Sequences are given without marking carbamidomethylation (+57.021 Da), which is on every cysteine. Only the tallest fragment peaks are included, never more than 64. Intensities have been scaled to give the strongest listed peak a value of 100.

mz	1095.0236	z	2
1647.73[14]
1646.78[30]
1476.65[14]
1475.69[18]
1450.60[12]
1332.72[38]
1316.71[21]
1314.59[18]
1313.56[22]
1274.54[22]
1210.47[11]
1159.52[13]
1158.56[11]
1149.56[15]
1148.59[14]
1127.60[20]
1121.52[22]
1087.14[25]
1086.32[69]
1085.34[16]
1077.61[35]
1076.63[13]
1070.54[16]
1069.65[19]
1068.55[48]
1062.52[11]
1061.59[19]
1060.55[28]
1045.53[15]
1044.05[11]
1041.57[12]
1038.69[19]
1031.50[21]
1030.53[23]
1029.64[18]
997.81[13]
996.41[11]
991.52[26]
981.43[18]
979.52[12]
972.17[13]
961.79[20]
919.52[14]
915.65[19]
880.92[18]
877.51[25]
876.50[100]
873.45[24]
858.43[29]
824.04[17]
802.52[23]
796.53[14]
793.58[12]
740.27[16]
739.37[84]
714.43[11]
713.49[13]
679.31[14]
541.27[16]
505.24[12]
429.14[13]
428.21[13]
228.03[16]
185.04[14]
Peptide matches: {"INNEDNSQFK(+8)DHPTLNER(+10)": "almost certain"}
Mods: a heavy SILAC label on K10 and a heavy SILAC label on R18
Theoretical neutral mass: 2188.0264 Da
Cleavages seen: 11 of 17
Protein's organism: Homo sapiens
Observed mass: 2188.033 Da
Residues whose order the peaks leave open: N3-D5, N6-Q8, P13-T14, N16-E17
Fragment assignments: [(185.04, "y1"), (428.21, "y3"), (541.27, "y4"), (739.37, "y6"), (876.50, "y7"), (991.52, "y8"), (1127.60, "y9"), (1274.54, "y10"), (802.52, "y13++"), (981.43, "y16++"), (1038.69, "y17++"), (228.03, "b2"), (1313.56, "b11"), (1450.60, "b12"), (858.43, "y7-H2O"), (793.58, "y13-H2O++"), (1029.64, "y17-H2O++"), (1086.32, "p-H2O++"), (740.27, "y6 isotope"), (877.51, "y7 isotope"), (1314.59, "b11 isotope")]

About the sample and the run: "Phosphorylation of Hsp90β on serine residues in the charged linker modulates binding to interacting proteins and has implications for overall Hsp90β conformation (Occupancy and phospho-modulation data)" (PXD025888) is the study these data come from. The biological material was derived from Homo sapiens. MS used: Orbitrap Fusion. The fragment scans are low resolution (about ±0.5 m/z).